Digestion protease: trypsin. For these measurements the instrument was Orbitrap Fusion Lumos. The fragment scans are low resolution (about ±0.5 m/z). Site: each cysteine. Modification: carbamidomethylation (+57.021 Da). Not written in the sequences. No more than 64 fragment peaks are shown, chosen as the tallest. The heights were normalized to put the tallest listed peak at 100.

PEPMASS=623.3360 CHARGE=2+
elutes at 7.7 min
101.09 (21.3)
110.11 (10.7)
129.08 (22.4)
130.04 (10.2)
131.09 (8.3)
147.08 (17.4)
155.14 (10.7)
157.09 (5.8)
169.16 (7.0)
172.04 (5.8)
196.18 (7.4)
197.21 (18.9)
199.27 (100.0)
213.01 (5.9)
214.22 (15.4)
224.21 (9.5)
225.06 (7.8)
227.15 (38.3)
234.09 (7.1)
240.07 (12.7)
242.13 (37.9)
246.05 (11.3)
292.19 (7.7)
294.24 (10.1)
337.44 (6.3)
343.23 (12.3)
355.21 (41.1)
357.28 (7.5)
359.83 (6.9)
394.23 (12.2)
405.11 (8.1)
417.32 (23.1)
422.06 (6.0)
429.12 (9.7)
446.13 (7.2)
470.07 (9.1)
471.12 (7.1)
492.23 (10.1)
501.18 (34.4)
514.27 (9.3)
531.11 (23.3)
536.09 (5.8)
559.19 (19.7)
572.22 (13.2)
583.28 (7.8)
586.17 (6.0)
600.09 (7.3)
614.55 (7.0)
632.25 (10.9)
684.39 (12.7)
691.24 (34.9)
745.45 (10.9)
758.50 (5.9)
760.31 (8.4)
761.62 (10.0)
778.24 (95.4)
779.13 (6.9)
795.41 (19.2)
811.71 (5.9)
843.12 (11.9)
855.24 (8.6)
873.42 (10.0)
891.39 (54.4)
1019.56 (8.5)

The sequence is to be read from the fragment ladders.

The precursor at m/z 623.3360, charge 2+, has a neutral mass of 1244.657 Da.

y fragments, read from the C-terminus, starting with one water and one proton (19.018):
y1 147.08: +128.06 = K/Q
y2 246.05: +98.97 = V
y4 417.32: +171.27 = perhaps G + N (order unknown)
y5 531.11: +113.79 = N
y6 691.24: +160.13 = C(+57.02)
y7 778.24: +87.00 = S
y8 891.39: +113.15 = L/I
y9 1019.56: +128.17 = K/Q
What remains between the final y ion and the whole peptide (MH+)? 226.10 = perhaps E + P, or L/I + L/I (order unknown)

Beginning at a proton (1.007), read the b ions from the N-terminus:
b2 227.15: +226.14 = perhaps E + P, or L/I + L/I (order unknown)
b3 355.21: +128.06 = K/Q

Together the steps give [226.14](K/Q)LSCN[171.27]V(K/Q), with each open stretch written as its mass. Leu and Ile weigh the same, so both are written L.

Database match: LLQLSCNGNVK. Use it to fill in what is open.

LL weighs 226.168, for the gap of 226.14.
GN weighs 171.064, for the gap of 171.27.
Total: 1244.655 Da calculated, 1244.657 Da from the precursor.

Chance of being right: 99%
Fragment assignments:
- y1, 147.08
- y2, 246.05
- y4, 417.32
- y5, 531.11
- y6, 691.24
- y7, 778.24
- y8, 891.39
- y8^2, 446.13
- y9, 1019.56
- b2, 227.15
- b3, 355.21
- y1-18, 129.08
- y3-17, 343.23
- y7-18, 760.31
- y8-18, 873.42
- y9-18^2, 501.18
- a2, 199.27
- y7 isotope, 779.13